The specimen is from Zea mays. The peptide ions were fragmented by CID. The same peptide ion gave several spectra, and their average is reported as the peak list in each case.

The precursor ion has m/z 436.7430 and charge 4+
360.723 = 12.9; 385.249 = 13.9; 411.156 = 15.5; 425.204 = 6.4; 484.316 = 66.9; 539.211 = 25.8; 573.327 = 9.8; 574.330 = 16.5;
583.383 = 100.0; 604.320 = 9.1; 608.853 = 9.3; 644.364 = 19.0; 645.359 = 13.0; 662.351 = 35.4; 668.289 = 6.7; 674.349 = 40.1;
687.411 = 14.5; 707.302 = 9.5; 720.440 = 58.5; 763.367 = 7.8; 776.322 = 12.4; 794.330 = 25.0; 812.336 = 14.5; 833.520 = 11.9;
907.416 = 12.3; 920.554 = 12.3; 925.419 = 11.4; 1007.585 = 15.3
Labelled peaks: {"385.249": "y3 +IPR", "484.316": "y4 +V", "583.383": "y5 +V", "720.440": "y6 +H", "360.723": "y6++", "833.520": "y7 +L", "920.554": "y8 +S", "1007.585": "y9 +S", "608.853": "y11-H2O++", "411.156": "SGHE internal", "425.204": "SSLH internal"}
Best hit: VSGHEQVSSLHVVIPR (prob. 90%)
Mods: none
Explained intensity: 53%